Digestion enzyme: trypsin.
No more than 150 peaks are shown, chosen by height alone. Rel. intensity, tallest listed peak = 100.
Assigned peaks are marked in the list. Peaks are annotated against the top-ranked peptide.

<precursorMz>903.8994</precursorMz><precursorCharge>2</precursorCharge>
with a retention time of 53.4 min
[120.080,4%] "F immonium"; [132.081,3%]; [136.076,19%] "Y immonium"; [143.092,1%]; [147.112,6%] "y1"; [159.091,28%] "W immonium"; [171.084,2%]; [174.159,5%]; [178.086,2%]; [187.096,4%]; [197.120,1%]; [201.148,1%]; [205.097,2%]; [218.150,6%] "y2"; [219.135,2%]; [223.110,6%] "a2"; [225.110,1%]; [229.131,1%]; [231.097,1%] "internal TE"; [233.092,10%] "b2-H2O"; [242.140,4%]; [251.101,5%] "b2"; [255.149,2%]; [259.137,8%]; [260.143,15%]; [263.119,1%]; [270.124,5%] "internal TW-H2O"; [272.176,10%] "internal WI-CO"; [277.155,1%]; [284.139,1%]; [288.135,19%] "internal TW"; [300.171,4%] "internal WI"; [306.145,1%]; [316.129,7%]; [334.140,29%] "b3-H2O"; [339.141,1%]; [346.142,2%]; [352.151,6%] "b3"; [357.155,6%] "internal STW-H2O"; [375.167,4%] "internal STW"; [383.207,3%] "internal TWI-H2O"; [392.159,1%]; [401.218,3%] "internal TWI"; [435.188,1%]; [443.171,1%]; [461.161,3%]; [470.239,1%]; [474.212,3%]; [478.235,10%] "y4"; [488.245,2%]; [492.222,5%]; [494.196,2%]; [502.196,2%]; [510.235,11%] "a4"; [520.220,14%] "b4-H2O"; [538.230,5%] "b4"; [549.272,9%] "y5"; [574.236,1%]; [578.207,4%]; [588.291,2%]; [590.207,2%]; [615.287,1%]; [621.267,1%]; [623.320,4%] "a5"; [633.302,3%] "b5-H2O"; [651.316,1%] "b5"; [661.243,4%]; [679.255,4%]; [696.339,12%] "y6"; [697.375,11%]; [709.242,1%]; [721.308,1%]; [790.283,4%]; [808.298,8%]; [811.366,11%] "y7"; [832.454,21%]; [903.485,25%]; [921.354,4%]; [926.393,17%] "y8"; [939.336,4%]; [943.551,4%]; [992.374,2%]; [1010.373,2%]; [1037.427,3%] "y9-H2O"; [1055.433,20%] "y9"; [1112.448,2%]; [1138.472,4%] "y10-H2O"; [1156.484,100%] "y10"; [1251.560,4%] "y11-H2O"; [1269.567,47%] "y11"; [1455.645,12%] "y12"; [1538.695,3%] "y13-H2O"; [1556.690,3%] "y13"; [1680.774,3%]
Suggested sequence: YSTWITEDDFAEMAK - almost certain
Mods: none | Precursor error: +1.3 ppm | Intensity explained: 70% | Backbone bonds with an ion: 12 of 14 | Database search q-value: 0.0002 | Peptide ends: one end was not made by the enzyme